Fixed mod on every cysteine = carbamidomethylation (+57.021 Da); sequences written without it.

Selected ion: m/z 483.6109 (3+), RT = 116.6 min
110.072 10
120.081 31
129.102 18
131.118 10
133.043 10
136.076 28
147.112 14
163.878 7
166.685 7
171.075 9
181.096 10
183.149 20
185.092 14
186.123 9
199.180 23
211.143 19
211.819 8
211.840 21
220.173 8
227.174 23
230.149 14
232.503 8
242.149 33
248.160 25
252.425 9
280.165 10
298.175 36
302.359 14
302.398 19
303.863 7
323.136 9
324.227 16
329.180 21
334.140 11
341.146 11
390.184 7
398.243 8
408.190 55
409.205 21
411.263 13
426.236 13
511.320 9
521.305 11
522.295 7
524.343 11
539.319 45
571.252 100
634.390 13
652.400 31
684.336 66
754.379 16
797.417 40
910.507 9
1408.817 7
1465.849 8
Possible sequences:
  LQSPIILLYCTK, 0.99
Modified residues: only the fixed ones
Mass error: -0.0 ppm
Explained intensity: 75%
Bond coverage: 10 of 11
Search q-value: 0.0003
Residues the ladder does not order: L1-Q2
Peak labels: y(1)-H2O = 129.10 | imm C(cam) = 133.04 | imm Y = 136.08 | y(1) = 147.11 | int. PI-CO = 183.15 | int. SP = 185.09 | int. II-CO = 199.18 | int. PI = 211.14 | int. II = 227.17 | y(2)-H2O = 230.15 | b(2) = 242.15 | y(2) = 248.16 | int. SPI-H2O = 280.17 | int. SPI = 298.18 | int. PII = 324.23 | b(3) = 329.18 | y(3)-H2O = 390.18 | a(4) = 398.24 | y(3) = 408.19 | b(4)-NH3 = 409.21 | int. SPII = 411.26 | b(4) = 426.24 | a(5) = 511.32 | b(5)-H2O = 521.31 | b(5)-NH3 = 522.30 | b(5) = 539.32 | y(4) = 571.25 | b(6)-H2O = 634.39 | b(6) = 652.40 | y(5) = 684.34 | y(6) = 797.42 | y(7) = 910.51

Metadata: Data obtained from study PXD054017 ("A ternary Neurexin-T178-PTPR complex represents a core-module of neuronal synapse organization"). The study covers Mus musculus and Rattus norvegicus. Recorded for this sample: material: brain membrane fraction; treatment: none (input membranes); method: Q Exactive HF-X, HCD top25. The proteins had been digested by trypsin. Frag. method: HCD.